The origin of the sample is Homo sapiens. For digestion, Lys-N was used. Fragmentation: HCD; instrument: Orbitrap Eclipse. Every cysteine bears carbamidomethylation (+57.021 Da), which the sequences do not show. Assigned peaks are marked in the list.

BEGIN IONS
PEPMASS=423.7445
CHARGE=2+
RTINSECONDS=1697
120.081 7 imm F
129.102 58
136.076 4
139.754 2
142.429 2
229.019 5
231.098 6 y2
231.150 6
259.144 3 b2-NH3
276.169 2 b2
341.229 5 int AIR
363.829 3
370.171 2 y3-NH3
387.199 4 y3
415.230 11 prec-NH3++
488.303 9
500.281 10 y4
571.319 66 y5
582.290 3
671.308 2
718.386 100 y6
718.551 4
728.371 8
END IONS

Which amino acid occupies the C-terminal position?
D = aspartate.

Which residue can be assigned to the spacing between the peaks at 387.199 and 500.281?
The distance between the peaks is 113.082, which fits the residue mass of leucine or isoleucine (L/I), 113.084.

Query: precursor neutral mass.
The calculation (m/z − 1.00728) × 2 returns 845.474 Da.

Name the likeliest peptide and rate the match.
KFAIRPD (confidence 99%)

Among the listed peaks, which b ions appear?
b2.

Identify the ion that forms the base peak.
The peak at m/z 718.386 is y6: the last 6 residues (FAIRPD), charge 1+.

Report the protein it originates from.
NADH-cytochrome b5 reductase 3 (CYB5R3, P00387), residues 156 to 162.

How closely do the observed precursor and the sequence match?
Calculated m/z: 423.7452; error: -1.8 ppm.